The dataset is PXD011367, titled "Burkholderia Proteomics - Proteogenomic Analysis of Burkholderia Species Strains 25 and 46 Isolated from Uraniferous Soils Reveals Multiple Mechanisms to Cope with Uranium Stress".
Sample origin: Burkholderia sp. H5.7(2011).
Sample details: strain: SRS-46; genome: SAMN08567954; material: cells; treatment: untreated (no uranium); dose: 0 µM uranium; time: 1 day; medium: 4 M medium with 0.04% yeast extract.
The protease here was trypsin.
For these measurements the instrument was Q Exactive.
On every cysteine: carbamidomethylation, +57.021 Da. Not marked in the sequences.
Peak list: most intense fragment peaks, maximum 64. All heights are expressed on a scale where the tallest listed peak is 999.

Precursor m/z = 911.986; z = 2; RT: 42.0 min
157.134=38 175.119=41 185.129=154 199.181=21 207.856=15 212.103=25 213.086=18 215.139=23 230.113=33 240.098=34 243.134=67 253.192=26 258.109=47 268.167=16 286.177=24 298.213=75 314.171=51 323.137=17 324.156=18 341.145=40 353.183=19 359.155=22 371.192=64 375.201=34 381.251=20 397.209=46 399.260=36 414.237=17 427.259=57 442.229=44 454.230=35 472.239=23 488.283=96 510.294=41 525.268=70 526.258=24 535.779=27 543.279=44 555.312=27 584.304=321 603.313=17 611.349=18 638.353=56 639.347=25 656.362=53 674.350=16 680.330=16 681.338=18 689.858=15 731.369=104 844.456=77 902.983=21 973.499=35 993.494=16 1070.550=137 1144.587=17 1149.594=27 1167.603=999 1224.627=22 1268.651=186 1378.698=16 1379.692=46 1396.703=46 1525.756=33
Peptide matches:
#1 IALEQTPPELGADIAER, probability 0.99
PTMs: none
Molecular formula: C79H131N21O28
Calculated mass: 1821.9472 Da
Cleavages seen: 14 of 16
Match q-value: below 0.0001
Annotation:
mz,ion
1167.603,y11
584.304,y11^2+
1268.651,y12
185.129,b2
1070.550,y10
731.369,y7
488.283,y4
844.456,y8
298.213,b3
243.134,internal-LE
371.192,internal-LEQ
427.259,b4
638.353,b6-H2O
656.362,b6
314.171,internal-ALE
258.109,internal-EQ
397.209,internal-PELG
1396.703,y13
1379.692,y13-NH3
442.229,internal-ALEQ
175.119,y1
341.145,internal-EQT-H2O
157.134,a2
399.260,a4
973.499,y9
240.098,internal-EQ-H2O
375.201,y3
1525.756,y14
230.113,internal-QT
555.312,b5
535.779,y10^2+
212.103,internal-QT-H2O
215.139,internal-LE-CO
472.239,internal-LEQT
359.155,internal-EQT
902.983,p-H2O^2+
353.183,internal-LEQ-H2O
324.156,internal-PPE
603.313,y5
674.350,y6
1378.698,y13-H2O
689.858,y13-H2O^2+